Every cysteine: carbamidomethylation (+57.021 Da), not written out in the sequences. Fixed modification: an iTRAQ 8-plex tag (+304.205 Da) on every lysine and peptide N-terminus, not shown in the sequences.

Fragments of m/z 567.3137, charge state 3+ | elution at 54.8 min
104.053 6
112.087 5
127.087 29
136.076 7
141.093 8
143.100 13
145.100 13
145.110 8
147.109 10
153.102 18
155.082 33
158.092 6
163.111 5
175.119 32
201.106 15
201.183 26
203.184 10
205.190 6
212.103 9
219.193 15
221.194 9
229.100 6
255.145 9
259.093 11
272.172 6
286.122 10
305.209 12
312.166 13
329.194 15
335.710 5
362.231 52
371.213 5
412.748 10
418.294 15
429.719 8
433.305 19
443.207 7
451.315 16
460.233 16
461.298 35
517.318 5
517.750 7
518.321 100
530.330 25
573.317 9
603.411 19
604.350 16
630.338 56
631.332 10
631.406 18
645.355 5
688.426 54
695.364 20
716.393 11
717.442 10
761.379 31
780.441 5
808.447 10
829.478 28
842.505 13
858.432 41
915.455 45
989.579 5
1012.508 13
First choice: GVGLGPGPMGLMGPR, 0.99
Monoisotopic mass: 1698.9216 Da
Intensity explained: 66%
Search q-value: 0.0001
Organism: Homo sapiens
Precursor neutral mass: 1698.919 Da
Residues the ladder does not order: none
Peak annotations:
104.053 6 imm. M
112.087 5 imm. R-NH3
127.087 29 internal GP-CO
136.076 7 unknown
141.093 8 unknown
143.100 13 unknown
145.100 13 unknown
145.110 8 unknown
147.109 10 unknown
153.102 18 unknown
155.082 33 internal GP
158.092 6 y1-NH3
163.111 5 unknown
175.119 32 y1
201.106 15 internal PM-CO
201.183 26 unknown
203.184 10 unknown
205.190 6 unknown
212.103 9 internal GPG
219.193 15 unknown
221.194 9 unknown
229.100 6 internal PM
255.145 9 y2-NH3
259.093 11 unknown
272.172 6 y2
286.122 10 internal GPM
305.209 12 unknown
312.166 13 y3-NH3
329.194 15 y3
335.710 5 unknown
362.231 52 b1
371.213 5 unknown
412.748 10 unknown
418.294 15 unknown
429.719 8 y8²⁺
433.305 19 a2
443.207 7 y4-NH3
451.315 16 unknown
460.233 16 y4
461.298 35 b2
517.318 5 unknown
517.750 7 unknown
518.321 100 b3
530.330 25 unknown
573.317 9 y5
603.411 19 a4
604.350 16 unknown
630.338 56 y6
631.332 10 unknown
631.406 18 b4
645.355 5 unknown
688.426 54 b5
695.364 20 unknown
716.393 11 unknown
717.442 10 unknown
761.379 31 y7
780.441 5 unknown
808.447 10 unknown
829.478 28 unknown
842.505 13 b7
858.432 41 y8
915.455 45 y9
989.579 5 unknown
1012.508 13 y10

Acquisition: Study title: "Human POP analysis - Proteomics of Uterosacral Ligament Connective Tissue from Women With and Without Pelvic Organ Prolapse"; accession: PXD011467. Origin (species): Homo sapiens. The sample: material: uterosacral ligament connective tissue. Protease used: trypsin. Acquisition was done on Q Exactive.